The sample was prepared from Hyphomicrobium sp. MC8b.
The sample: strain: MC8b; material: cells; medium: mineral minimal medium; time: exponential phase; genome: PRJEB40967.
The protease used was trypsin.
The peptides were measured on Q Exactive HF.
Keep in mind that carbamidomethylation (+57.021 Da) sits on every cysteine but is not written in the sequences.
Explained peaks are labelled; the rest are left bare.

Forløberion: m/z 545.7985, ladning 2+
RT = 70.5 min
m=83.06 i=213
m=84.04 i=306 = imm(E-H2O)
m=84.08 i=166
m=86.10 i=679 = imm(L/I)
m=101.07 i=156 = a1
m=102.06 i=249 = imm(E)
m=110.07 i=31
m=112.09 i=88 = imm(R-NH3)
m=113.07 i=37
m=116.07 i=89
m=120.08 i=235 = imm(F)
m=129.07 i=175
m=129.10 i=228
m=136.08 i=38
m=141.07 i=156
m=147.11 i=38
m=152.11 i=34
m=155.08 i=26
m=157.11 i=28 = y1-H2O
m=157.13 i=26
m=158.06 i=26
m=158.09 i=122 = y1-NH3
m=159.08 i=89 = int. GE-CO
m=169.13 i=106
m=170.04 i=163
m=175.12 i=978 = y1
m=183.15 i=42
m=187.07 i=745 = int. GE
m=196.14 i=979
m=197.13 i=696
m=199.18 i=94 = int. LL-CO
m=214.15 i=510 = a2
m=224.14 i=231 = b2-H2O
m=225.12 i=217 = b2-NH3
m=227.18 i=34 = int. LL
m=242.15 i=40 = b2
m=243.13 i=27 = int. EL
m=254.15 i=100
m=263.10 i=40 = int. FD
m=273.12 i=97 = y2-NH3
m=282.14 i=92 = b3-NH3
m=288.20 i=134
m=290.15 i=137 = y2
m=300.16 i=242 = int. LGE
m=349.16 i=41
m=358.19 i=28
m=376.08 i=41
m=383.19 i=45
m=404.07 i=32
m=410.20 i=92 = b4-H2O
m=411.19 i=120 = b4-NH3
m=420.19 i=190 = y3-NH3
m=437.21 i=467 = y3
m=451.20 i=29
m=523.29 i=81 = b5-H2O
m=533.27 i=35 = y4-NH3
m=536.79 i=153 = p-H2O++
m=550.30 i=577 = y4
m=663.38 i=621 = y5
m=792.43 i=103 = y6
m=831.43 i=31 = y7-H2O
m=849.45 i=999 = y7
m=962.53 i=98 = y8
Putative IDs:
  QLGELLFDR (very strong)
Mods: none
Formula: C49H79N13O15
Explained intensity: 71%
Backbone bonds with an ion: 8 of 8
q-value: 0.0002